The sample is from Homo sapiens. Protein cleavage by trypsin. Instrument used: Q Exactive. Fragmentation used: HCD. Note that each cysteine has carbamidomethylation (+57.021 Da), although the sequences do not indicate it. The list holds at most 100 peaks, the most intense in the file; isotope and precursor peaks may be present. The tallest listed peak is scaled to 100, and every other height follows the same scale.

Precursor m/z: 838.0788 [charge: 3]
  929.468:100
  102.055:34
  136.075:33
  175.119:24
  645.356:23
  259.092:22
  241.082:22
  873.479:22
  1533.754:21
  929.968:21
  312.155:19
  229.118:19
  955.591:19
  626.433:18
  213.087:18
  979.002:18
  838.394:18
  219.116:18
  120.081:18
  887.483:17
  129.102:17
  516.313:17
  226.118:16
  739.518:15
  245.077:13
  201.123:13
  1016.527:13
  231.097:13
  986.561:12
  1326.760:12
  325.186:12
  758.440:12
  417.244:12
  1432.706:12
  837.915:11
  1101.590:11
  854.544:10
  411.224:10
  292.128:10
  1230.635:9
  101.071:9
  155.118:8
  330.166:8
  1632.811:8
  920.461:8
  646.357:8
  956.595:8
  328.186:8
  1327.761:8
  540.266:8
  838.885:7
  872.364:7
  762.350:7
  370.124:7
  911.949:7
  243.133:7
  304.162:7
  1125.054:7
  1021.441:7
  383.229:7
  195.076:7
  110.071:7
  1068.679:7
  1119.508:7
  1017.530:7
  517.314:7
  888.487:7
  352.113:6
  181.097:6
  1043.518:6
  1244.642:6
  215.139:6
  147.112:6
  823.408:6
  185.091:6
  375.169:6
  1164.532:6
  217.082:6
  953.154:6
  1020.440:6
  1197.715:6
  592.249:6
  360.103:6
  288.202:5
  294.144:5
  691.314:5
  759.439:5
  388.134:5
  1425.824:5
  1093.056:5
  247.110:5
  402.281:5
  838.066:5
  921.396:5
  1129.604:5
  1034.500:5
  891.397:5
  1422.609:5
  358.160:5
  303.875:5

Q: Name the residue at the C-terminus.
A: R (arginine).

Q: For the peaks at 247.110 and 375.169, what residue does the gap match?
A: The step is 128.059; glutamine (Q) has residue mass 128.059 and matches it.

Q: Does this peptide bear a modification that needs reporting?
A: Yes. On the peptide: oxidation on M1.

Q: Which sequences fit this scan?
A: M[Oxidation]VQQCCTYVEEITDLPIKLR, 0.99

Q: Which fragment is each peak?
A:
101.07 Imm-Q
102.06 Imm-E
136.08 Imm-Y
175.12 y1
219.12 a2
247.11 b2
288.20 y2
375.17 b3
626.43 y5
739.52 y6
854.54 y7
955.59 y8
956.60 y8 isotope
1068.68 y9
1125.05 y18-NH3++
1197.72 y10
1326.76 y11
1327.76 y11 isotope
1425.82 y12

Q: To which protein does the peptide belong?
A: 26S proteasome non-ATPase regulatory subunit 12 (PSMD12, O00232), residues 104 to 123.

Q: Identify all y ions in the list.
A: y1, y2, y5, y6, y7, y8, y9, y10, y11 and y12.

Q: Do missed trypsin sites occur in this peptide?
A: 1, namely after K18.